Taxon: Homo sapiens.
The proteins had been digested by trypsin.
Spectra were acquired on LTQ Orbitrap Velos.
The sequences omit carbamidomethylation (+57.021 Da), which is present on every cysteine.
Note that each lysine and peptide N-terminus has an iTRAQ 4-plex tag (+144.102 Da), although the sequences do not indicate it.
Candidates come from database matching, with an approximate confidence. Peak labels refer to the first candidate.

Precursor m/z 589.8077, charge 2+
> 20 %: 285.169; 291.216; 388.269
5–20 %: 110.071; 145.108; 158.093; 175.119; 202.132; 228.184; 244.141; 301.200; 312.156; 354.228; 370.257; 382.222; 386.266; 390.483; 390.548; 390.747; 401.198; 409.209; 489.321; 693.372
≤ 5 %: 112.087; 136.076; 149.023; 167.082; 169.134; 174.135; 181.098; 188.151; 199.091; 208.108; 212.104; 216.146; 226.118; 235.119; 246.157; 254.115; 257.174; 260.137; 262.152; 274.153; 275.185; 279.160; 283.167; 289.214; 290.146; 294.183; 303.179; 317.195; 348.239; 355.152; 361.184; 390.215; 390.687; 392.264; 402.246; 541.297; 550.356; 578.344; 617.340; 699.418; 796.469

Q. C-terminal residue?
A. Lysine, i.e. K.

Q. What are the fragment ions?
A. y1+ (291.216), y2+ (388.269), y5+ (699.418), y6+ (796.469), b1+ (202.132), y2-H2O+ (370.257), b2-H3PO4+ (285.169), b3-H3PO4+ (382.222), b5-H3PO4+ (578.344), b6-H3PO4+ (693.372), a1+ (174.135), a2+ (355.152), int(PPV) (294.183), int(PVD) (312.156), int(PPVD) (409.209)

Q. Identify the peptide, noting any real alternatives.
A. GT[Phospho]PPVDPK
Match probability: 99%

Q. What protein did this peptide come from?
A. Protein PRRC2A (PRRC2A, P48634), residues 781 to 788.

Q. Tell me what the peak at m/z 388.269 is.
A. Peak m/z 388.269 -> y2+: the last 2 residues (PK), charge 1+.

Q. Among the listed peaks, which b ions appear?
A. b1.

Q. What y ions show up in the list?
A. y1, y2, y5 and y6.